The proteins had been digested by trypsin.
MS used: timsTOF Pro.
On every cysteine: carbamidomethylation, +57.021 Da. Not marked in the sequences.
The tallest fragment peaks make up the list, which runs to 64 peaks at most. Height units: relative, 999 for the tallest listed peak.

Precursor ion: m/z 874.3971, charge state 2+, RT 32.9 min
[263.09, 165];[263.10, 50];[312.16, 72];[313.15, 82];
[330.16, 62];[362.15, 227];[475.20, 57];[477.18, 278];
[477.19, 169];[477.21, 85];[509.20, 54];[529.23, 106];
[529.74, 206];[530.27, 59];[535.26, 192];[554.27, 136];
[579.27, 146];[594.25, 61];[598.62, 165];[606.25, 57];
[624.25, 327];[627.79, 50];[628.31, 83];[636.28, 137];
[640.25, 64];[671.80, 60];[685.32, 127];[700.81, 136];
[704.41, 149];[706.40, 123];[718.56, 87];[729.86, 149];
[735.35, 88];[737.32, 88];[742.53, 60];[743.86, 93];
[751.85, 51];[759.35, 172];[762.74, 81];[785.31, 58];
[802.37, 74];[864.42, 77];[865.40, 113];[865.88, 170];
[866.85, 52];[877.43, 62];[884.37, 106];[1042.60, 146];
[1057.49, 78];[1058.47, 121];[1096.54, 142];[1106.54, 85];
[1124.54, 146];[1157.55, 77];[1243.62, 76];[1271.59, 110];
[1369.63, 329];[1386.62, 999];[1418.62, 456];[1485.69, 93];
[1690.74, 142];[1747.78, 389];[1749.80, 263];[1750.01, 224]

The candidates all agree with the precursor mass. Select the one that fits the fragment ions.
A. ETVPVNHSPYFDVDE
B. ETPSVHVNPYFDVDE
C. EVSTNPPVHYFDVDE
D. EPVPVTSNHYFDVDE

A, peptide ETVPVNHSPYFDVDE.

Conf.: very strong, 99%
Matched peaks:
263.09,y2 +DE
362.15,y3 +V
477.18,y4 +D
624.25,y5 +F
884.37,y7 +PY
1418.62,y12
759.35,y13^2 +V
330.16,b3 +ETV
864.42,b8
1124.54,b10 +PY
1271.59,b11 +F
1386.62,b12 +D
1485.69,b13 +V
606.25,y5-H2O
700.81,y12-H2O^2
312.16,b3-H2O
1106.54,b10-H2O
554.27,b10-NH3^2
627.79,b11-NH3^2
1369.63,b12-NH3
1096.54,a10
865.40,parent-H2O^2
865.88,parent-NH3^2
1747.78,parent
263.10,int FD
477.19,int FDVD
535.26,int PVNHS